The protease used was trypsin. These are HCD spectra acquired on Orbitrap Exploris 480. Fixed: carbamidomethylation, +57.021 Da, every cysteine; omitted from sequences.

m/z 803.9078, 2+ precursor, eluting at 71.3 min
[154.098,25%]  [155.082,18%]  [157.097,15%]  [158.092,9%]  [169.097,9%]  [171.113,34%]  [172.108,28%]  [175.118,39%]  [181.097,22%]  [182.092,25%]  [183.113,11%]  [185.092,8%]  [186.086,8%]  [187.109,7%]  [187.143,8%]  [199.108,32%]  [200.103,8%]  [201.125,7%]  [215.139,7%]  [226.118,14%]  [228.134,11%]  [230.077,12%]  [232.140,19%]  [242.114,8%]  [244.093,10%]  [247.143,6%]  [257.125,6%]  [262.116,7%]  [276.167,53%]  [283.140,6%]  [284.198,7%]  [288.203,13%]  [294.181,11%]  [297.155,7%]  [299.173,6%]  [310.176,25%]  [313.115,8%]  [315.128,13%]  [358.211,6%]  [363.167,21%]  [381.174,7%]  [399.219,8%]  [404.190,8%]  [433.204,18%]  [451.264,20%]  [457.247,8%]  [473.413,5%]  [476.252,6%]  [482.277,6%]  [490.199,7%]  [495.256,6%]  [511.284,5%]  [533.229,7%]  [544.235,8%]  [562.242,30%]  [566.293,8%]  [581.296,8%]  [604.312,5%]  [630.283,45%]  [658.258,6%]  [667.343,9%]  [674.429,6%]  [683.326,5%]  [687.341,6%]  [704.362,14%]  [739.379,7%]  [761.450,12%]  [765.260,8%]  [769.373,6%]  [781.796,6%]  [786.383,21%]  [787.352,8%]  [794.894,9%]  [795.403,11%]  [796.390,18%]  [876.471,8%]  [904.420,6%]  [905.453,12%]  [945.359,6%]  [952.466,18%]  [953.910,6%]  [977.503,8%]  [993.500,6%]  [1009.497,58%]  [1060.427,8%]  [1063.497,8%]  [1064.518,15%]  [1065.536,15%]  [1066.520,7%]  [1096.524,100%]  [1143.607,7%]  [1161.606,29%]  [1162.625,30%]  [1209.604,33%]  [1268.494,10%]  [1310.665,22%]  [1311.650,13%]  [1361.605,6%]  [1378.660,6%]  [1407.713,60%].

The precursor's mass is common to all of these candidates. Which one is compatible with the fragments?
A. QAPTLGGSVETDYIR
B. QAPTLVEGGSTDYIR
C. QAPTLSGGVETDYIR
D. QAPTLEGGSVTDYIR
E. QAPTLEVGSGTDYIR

C: QAPTLSGGVETDYIR.

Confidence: almost certain
Labelled peaks: y(1) +R at 175.118 | y(2) +I at 288.203 | y(3) +Y at 451.264 | y(4) +D at 566.293 | y(5) +T at 667.343 | y(6) +E at 796.390 | y(8) +GV at 952.466 | y(9) +G at 1009.497 | y(10) +S at 1096.524 | y(11) +L at 1209.604 | y(12) +T at 1310.665 | y(13) +P at 1407.713 | y(13)²⁺ at 704.362 | b(2) +QA at 200.103 | b(3) +P at 297.155 | b(5) +TL at 511.284 | y(1)-NH3 at 158.092 | b(2)-H2O at 182.092 | b(4)-NH3 at 381.174 | b(6)-NH3 at 581.296 | a(2) at 172.108 | p-H2O²⁺ at 794.894 | p-NH3²⁺ at 795.403